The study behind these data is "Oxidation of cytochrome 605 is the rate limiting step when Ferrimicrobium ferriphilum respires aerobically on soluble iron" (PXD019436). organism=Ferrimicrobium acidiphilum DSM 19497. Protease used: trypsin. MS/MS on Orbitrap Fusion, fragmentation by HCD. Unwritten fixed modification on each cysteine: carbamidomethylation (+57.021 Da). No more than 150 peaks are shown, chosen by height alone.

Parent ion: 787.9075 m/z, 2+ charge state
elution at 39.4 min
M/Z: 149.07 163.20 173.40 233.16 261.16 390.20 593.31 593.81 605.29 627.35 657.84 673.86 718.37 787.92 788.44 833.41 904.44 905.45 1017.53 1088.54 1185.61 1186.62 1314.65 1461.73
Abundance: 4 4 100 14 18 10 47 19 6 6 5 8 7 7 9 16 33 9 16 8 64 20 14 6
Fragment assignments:
y11: 1185.61
y11^2: 593.31
y8: 904.44
y11 M+1: 1186.62
y11^2 M+1: 593.81
b2: 261.16
y7: 833.41
y9: 1017.53
y12: 1314.65
a2: 233.16
b3: 390.20
y8 M+1: 905.45
y10: 1088.54
y6: 718.37
y5: 605.29
y13: 1461.73
y12^2: 657.84
Match: IFEPALADLSDIDR [0.99]
Mods: none
Chemical formula: C70H111N17O24
Calculated mass: 1573.7988 Da
Explained intensity: 70%
Bond coverage: 9 of 13
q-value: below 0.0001
Source protein: Orc1-like AAA ATPase domain-containing protein (FEAC_20330, A0A0D8FSQ2)
Location: 290-303
Termini: one end was not made by the enzyme
Order not fixed by the main ion series: S10-R14